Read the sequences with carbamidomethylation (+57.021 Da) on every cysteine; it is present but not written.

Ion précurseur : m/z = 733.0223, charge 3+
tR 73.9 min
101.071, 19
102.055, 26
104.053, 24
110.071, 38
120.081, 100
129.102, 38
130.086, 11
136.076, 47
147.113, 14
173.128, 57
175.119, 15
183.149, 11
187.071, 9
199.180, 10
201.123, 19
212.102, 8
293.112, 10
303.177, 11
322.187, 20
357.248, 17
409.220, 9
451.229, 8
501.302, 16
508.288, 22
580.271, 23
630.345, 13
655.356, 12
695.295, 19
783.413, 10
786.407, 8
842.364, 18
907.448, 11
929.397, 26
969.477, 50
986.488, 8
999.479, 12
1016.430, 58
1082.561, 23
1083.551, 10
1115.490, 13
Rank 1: SLAHVFQGELVSSFDEEFR (prob. 0.99)
PTMs: none; Calculated monoisotopic mass: 2196.0487 Da; Taxon: Mus musculus; Precursor neutral mass: 2196.045 Da
Peak identities:
120.081	immonium F
1016.430	y8+
173.128	a2+
969.477	b9+
110.071	immonium H
929.397	y7+
102.055	immonium E
580.271	y4+
1082.561	b10+
508.288	b5+
322.187	y2+
101.071	immonium Q
201.123	b2+
695.295	y5+
842.364	y6+
175.119	y1+
1115.490	y9+
655.356	b6+
783.413	b7+
409.220	b4+
187.071	internal-GE
451.229	y3+

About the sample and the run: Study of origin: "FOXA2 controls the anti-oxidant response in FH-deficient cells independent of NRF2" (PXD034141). Sample organism: Mus musculus. Protein digestion was performed with trypsin. Fragmentation was carried out by HCD, with Q Exactive HF as the instrument.